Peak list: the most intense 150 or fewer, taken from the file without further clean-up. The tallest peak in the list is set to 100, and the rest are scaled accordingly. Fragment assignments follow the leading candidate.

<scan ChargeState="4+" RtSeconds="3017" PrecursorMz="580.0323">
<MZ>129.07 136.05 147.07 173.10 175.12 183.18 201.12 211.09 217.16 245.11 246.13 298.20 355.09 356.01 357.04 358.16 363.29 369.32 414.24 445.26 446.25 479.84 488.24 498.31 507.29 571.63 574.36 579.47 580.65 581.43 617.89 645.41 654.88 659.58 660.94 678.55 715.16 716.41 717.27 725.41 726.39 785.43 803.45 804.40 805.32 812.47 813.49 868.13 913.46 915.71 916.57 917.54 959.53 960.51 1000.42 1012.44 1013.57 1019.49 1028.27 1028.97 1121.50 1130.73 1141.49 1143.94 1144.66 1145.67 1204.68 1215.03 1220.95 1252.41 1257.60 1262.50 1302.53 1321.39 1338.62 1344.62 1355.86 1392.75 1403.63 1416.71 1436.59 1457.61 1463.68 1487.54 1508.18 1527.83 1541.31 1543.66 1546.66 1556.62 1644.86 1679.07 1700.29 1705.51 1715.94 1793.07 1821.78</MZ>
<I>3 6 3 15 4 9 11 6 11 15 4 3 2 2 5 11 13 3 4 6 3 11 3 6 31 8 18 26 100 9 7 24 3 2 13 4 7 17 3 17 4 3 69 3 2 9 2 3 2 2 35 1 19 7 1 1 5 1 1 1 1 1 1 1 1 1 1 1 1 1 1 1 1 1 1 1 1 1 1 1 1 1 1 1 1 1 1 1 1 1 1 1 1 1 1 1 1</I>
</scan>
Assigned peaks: 175.12 -> y1 +R, 716.41 -> y6, 356.01 -> b3 +FHA, 571.63 -> b6 +GAS, 803.45 -> b8 +TM, 1028.97 -> b20^2+, 245.11 -> y2-NH3, 785.43 -> b8-H2O, 507.29 -> b10^2+ or y9^2+, 136.05 -> imm Y, 717.27 -> y6 isotope, 804.40 -> b8 isotope
Match: FHAGASTMPLSFGVTPYGYASR, 90%
Elemental formula: C106H153N27O30S; Monoisotopic mass: 2316.0997 Da; Error: +0.2 ppm; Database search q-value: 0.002; From protein: Myomesin-1 (MYOM1, P52179); Location: 381-402; Organism: Homo sapiens; Stretches of unproven order: F1-A3, G4-S6, T7-M8, P9-P16, Y17-A20

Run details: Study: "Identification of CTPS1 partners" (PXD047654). Biological source: Homo sapiens. The sample: strain: HEK293T; material: cells; extract: GFP-Trap immunoprecipitate, on-bead tryptic digest. The peptides come from proteins digested with trypsin. The spectra come from Orbitrap Fusion, and fragmentation was by HCD. Fragment masses are of low resolution, good to about 0.5 m/z.